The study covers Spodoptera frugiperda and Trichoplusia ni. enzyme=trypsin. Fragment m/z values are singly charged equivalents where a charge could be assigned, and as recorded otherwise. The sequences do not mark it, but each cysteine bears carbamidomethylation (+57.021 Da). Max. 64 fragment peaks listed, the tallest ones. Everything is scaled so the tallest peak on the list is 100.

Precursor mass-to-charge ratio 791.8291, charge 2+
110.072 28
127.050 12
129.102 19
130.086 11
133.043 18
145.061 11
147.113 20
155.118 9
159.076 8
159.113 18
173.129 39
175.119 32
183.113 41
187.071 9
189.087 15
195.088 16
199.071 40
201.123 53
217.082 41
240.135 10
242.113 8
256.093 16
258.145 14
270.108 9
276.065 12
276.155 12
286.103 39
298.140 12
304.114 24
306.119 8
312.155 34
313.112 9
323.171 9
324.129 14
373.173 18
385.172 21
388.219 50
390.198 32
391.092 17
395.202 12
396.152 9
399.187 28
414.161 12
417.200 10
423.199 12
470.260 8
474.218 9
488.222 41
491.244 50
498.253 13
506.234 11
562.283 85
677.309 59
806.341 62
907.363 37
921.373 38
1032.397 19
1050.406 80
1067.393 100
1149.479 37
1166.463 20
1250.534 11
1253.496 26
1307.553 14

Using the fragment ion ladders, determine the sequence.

A precursor at m/z 791.8291 with charge 2+ means a neutral mass of 1581.644 Da.

Starting from water plus a proton (19.018), the y series reads from the C-terminus:
y1 147.113: +128.095 = K
y2 276.155: +129.042 = E
y3 390.198: +114.043 = N
y4 491.244: +101.046 = T
y5 562.283: +71.039 = A
y6 677.309: +115.026 = a gap consistent with D
y8 907.363: +230.054 = a gap consistent with D + D
y9 1067.393: +160.030 = C(+57.02)
y10 1166.463: +99.070 = V
y11 1253.496: +87.033 = S
From the final y ion to the full peptide (MH+): 329.15 = a gap, not read here

Start at 1.007 (a proton) and follow the b series from the N-terminus:
b2 201.123: +200.116 = possibly L/I + S, or T + V
b4 417.200: +216.077 = possibly D + T, or E + S

From b 201.123, y 1253.496 and the neutral mass: 129.04 = E

These singly charged ions give only part of the sequence: [200.116 Da]ESVC[230.054 Da][115.026 Da]ATNEK.

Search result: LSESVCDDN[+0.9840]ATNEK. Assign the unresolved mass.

LS accounts for the 200.116 gap (calc. 200.116).
DD accounts for the 230.054 gap (calc. 230.054).
N[+0.9840] accounts for the 115.026 gap (calc. 115.027).
Calculated mass 1581.646 Da; observed 1581.644 Da.

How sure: 99%
Peak labels:
| m/z | ion |
|---|---|
| 129.10 | y1-H2O |
| 130.09 | y1-NH3 |
| 133.04 | C(cam) immonium |
| 147.11 | y1 |
| 159.08 | N[+0.9840]A-CO internal |
| 173.13 | a2 |
| 183.11 | b2-H2O |
| 187.07 | N[+0.9840]A internal |
| 189.09 | SE-CO internal |
| 199.07 | SE-H2O internal |
| 201.12 | b2 |
| 217.08 | SE internal |
| 258.15 | y2-H2O |
| 276.07 | CD internal |
| 276.16 | y2 |
| 286.10 | SES-H2O internal |
| 304.11 | SES internal |
| 312.16 | b3-H2O |
| 373.17 | y3-NH3 |
| 390.20 | y3 |
| 391.09 | CDD internal |
| 399.19 | b4-H2O |
| 417.20 | b4 |
| 474.22 | y4-NH3 |
| 491.24 | y4 |
| 498.25 | b5-H2O |
| 562.28 | y5 |
| 677.31 | y6 |
| 907.36 | y8 |
| 1067.39 | y9 |
| 1166.46 | y10 |
| 1253.50 | y11 |